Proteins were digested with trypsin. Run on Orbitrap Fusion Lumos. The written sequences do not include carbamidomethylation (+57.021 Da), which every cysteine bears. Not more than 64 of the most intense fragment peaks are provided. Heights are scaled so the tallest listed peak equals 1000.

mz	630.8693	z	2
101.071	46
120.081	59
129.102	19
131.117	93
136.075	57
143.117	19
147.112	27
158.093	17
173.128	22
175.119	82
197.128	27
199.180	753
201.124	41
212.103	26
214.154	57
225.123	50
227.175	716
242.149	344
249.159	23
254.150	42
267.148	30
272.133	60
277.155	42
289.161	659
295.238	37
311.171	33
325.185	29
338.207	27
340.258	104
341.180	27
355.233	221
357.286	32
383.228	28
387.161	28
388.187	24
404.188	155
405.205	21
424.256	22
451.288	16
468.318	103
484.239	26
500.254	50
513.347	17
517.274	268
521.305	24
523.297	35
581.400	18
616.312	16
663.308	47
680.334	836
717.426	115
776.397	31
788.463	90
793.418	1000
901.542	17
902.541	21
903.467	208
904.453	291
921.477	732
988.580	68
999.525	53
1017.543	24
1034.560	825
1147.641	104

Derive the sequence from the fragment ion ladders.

The precursor is at m/z 630.8693, its charge is 2+, and its neutral mass is 1259.724 Da.

We read the y series from the C-terminus, starting from water plus a proton (19.018):
y1 175.119: +156.101 = R
y2 289.161: +114.042 = N
y3 404.188: +115.027 = D
y4 517.274: +113.086 = L/I
y5 680.334: +163.060 = Y
y6 793.418: +113.084 = L/I
y7 921.477: +128.059 = Q
y8 1034.560: +113.083 = L/I
y9 1147.641: +113.081 = L/I
Final y -> MH+: 113.09 = L/I

b ladder as read from the N-terminus, with a proton (1.007) as the base:
b2 227.175: +226.168 = perhaps L/I + L/I
b3 340.258: +113.083 = L/I
b4 468.318: +128.060 = Q
b5 581.400: +113.082 = L/I

The peptide LLLQLYLDNR is the match, with a theoretical mass of 1259.724 Da. The steps do not tell L from I, so the letters chosen there are not shown by the ladders.

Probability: 99%
Annotation:
y1 175.119
y2 289.161
y3 404.188
y4 517.274
y5 680.334
y6 793.418
y7 921.477
y8 1034.560
y9 1147.641
b2 227.175
b3 340.258
b4 468.318
b5 581.400
y1-17 158.093
y2-17 272.133
y3-17 387.161
y5-17 663.308
y6-17 776.397
y7-18 903.467
y7-17 904.453
y8-17 1017.543
b4-17 451.288
a2 199.180
LQ-28 internal 214.154
LQ internal 242.149
LY-28 internal 249.159
LY internal 277.155
LLQ internal 355.233
immonium Q 101.071
immonium Y 136.075